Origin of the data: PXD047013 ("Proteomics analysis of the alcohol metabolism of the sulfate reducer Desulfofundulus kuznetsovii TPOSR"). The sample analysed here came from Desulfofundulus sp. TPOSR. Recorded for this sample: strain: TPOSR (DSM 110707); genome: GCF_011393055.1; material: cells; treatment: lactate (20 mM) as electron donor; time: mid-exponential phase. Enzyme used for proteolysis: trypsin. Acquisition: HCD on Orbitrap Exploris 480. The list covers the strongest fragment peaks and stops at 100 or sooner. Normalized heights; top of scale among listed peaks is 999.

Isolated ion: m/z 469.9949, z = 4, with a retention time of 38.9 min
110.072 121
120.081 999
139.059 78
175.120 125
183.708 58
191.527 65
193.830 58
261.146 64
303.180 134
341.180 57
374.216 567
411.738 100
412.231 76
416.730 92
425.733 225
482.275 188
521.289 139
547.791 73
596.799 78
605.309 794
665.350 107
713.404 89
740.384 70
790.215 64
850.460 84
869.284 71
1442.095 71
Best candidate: REQVISHLMDFFAQR
Confidence: 99%
Modifications: none; Calculated mass: 1875.9414 Da; Precursor error: +4.8 ppm; Backbone bonds with an ion: 9 of 14; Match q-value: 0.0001; Protein: Glycine--tRNA ligase beta subunit (glyS, A0A1M6A5V4); Residues whose order the peaks leave open: R1-S6
Assigned peaks:
- y1, 175.120
- y2, 303.180
- y3, 374.216
- y4, 521.289
- y4²⁺, 261.146
- b6, 713.404
- b7, 850.460
- b7²⁺, 425.733
- b8²⁺, 482.275
- b9²⁺, 547.791
- b10²⁺, 605.309
- b7-H2O²⁺, 416.730
- b10-NH3²⁺, 596.799
- immonium H, 110.072
- immonium F, 120.081